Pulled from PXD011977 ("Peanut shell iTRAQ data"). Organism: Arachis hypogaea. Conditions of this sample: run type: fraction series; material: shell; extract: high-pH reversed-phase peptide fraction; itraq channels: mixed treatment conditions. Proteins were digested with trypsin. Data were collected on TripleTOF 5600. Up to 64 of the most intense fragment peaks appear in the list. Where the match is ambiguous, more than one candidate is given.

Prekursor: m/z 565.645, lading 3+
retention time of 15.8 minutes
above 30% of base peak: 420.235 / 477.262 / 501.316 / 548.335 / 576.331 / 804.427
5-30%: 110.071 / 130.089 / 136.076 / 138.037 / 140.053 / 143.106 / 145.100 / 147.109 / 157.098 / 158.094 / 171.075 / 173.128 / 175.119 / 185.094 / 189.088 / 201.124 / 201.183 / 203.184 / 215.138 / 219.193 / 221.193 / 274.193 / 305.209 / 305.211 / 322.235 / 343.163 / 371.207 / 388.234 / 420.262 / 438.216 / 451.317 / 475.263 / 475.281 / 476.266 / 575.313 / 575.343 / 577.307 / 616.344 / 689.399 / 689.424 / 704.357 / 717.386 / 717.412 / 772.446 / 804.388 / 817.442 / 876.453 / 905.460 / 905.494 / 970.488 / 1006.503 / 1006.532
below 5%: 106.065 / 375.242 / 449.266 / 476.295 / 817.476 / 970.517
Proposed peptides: {"[iTRAQ8plex]-DLSDGLQSSLSIR": "fairly confident"}
Modifications: an iTRAQ 8-plex tag on the N-terminus | Formula: C64[13C]7H123N20[15N]O26 | Calculated monoisotopic mass: 1693.9153 Da | Intensity explained: 11% | Source protein: Probable magnesium transporter (Ahy_A04g021399, A0A444ZC18) | Position in protein: 307-319 | Taxon: Arachis hypogaea
Peak assignments:
m/z 158.094: y1-NH3
m/z 175.119: y1
m/z 305.211: cleaved tag
m/z 375.242: y3
m/z 420.235: b1
m/z 575.343: y5
m/z 772.446: y7-H2O
m/z 905.494: b6